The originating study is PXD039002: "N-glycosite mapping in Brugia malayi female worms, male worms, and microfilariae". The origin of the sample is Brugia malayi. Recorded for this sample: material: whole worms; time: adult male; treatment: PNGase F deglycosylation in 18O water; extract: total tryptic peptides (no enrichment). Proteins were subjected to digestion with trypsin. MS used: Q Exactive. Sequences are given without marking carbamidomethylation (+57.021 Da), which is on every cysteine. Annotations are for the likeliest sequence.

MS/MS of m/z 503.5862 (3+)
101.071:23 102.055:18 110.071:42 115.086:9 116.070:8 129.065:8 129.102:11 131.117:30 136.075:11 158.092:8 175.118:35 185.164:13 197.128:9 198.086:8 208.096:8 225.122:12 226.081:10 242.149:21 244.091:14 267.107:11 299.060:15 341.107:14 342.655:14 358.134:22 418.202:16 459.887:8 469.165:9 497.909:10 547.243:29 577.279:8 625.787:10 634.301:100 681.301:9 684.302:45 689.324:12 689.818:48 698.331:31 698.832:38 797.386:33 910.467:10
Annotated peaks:
| m/z | ion |
|---|---|
| 175.118 | y1 |
| 418.202 | y3 |
| 547.243 | y4 |
| 684.302 | y5 |
| 342.655 | y5(2+) |
| 797.386 | y6 |
| 910.467 | y7 |
| 577.279 | y9(2+) |
| 634.301 | y10(2+) |
| 698.331 | y11(2+) |
| 242.149 | b2 |
| 158.092 | y1-NH3 |
| 625.787 | y10-NH3(2+) |
| 689.324 | y11-H2O(2+) |
| 689.818 | y11-NH3(2+) |
| 225.122 | b2-NH3 |
| 497.909 | precursor-NH3(3+) |
| 244.091 | internal-DQ |
| 267.107 | internal-HE |
| 358.134 | internal-QND |
| 101.071 | Imm-Q |
| 102.055 | Imm-E |
| 110.071 | Imm-H |
| 698.832 | y11(2+) isotope |
Proposed peptides:
1. IQNDQLLHENER [0.99]
Theoretical neutral mass: 1507.7379 Da | Mass error: -0.8 ppm | Intensity explained: 77% | Bond coverage: 9 of 11 | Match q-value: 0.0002 | Organism: Brugia malayi